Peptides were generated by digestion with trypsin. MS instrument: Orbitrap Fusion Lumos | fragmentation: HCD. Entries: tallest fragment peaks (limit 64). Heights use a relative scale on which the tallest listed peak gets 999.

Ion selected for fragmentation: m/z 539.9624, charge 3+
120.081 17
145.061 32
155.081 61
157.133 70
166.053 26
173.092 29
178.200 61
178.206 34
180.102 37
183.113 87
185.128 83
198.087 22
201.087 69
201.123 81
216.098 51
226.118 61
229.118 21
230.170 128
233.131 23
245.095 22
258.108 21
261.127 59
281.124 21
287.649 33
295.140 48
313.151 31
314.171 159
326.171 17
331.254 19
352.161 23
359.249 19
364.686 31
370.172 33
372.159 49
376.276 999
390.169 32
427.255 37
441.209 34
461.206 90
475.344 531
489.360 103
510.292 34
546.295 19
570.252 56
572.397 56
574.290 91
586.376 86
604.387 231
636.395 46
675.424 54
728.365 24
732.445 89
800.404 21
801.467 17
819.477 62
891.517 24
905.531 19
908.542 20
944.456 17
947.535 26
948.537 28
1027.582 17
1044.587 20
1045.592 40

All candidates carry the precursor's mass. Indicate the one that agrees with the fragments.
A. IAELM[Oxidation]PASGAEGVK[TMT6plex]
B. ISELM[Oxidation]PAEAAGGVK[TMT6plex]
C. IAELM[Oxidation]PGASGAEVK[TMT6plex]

C, which is IAELM[Oxidation]PGASGAEVK[TMT6plex]. In terms of matched b and y ions, the counts are 9 for A, 3 for B and 13 for C.

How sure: 0.99
Fragment ions: 145.061 is internal SG | 155.081 is internal PG | 157.133 is a2 | 173.092 is internal AE-CO | 185.128 is b2 | 198.087 is internal GAS-H2O | 201.087 is internal AE | 201.123 is internal EV-CO | 216.098 is internal GAS | 226.118 is internal PGA | 229.118 is internal EV | 230.170 is intact tag | 233.131 is internal LM[Oxidation]-CO | 245.095 is internal M[Oxidation]P | 258.108 is internal GAE | 261.127 is internal LM[Oxidation] | 313.151 is internal PGAS | 314.171 is b3 | 359.249 is y1-NH3 | 370.172 is internal PGASG | 372.159 is internal ELM[Oxidation]-H2O | 376.276 is y1 | 390.169 is internal ELM[Oxidation] | 427.255 is b4 | 441.209 is internal PGASGA | 461.206 is internal AELM[Oxidation] | 475.344 is y2 | 510.292 is b5-CH4SO | 546.295 is a5 | 574.290 is b5 | 586.376 is y3-H2O | 604.387 is y3 | 675.424 is y4 | 728.365 is b7 | 732.445 is y5 | 801.467 is y6-H2O | 819.477 is y6 | 947.535 is y8 | 948.537 is y8 13C | 1044.587 is y9